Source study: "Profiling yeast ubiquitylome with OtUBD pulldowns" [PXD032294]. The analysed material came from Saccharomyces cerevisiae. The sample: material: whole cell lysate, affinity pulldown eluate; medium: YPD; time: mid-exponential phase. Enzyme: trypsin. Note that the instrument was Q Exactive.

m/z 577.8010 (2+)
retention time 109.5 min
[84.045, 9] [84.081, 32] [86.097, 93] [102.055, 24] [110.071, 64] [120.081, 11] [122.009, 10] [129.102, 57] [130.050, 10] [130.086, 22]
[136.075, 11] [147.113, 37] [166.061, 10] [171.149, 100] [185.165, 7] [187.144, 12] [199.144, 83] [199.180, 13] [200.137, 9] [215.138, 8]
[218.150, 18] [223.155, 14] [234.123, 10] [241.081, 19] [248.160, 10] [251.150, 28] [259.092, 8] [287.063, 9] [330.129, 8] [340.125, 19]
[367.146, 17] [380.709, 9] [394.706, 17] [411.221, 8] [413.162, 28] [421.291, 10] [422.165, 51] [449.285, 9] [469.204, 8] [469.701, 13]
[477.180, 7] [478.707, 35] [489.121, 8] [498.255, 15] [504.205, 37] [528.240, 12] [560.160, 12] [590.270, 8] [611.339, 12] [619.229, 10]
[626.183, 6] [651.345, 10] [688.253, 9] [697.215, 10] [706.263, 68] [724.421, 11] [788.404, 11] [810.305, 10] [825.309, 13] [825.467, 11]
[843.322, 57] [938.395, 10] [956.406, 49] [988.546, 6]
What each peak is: 147.113 = y1 +K, 248.160 = y2 +T, 411.221 = y3 +Y, 498.255 = y4 +S, 611.339 = y5 +L, 724.421 = y6 +L, 825.467 = y7 +T, 130.050 = b1 +[Acetyl]-S, 259.092 = b2 +E, 330.129 = b3 +A, 129.102 = y1-H2O, 130.086 = y1-NH3, 241.081 = b2-H2O, 413.162 = b4-H2O, 102.055 = a1, 84.045 = E-H2O immonium, 84.081 = K-NH3 immonium, 86.097 = L/I immonium, 136.075 = Y immonium
Peptide call: [Acetyl]-SEATLLSYTK
Estimated confidence: confident, 99%
Modifications: acetylation on the N-terminus | Formula: C51H83N11O19 | Monoisotopic mass: 1153.5867 Da | Backbone bonds with an ion: 9 of 9 | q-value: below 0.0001 | From protein: Anthranilate phosphoribosyltransferase (TRP4, P07285) | Taxon: Saccharomyces cerevisiae | Neutral mass: 1153.587 Da | Order not fixed by the main ion series: none